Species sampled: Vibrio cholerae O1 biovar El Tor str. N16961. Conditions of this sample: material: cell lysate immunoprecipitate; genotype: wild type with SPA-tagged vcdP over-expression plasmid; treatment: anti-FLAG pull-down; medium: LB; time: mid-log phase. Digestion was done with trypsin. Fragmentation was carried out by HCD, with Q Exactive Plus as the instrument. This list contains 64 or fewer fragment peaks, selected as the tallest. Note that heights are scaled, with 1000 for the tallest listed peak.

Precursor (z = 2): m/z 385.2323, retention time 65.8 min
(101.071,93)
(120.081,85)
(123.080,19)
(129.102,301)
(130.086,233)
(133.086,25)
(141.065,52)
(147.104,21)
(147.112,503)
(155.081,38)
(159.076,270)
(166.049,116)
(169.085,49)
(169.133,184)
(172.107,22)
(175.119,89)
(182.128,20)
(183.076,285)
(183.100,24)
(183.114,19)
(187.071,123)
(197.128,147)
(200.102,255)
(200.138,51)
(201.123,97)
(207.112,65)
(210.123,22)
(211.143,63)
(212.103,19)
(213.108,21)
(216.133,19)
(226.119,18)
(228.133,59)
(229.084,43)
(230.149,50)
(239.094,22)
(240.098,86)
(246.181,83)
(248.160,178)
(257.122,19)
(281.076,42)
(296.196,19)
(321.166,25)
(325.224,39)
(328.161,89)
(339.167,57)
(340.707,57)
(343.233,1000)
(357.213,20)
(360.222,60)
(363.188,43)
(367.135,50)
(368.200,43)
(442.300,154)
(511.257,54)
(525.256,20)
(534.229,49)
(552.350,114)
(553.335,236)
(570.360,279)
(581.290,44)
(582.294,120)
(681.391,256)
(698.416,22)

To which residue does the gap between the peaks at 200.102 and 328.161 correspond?
The spacing of 128.059 matches glutamine (Q), whose residue mass is 128.059.

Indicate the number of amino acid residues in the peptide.
The peptide has 7 residues.

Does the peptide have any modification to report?
None to report.

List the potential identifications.
AQQVPVK, probability 0.99

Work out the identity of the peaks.
343.233: y3
147.112: y1
129.102: y1-H2O
183.076: b2-NH3
570.360: y5
681.391: y6-NH3
200.102: b2
553.335: y5-NH3
130.086: y1-NH3
169.133: internal VP-CO
442.300: y4
197.128: internal VP
101.071: imm(Q)
328.161: b3
246.181: y2
228.133: internal QV
200.138: internal QV-CO
325.224: y3-H2O
172.107: a2
698.416: y6
257.122: internal QQ
296.196: internal VPV

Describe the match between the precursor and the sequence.
By calculation the m/z is 385.2320, which means an error of +0.9 ppm.

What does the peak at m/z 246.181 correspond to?
mz=246.181; ion=y2; description=the last 2 residues (VK), charge 1+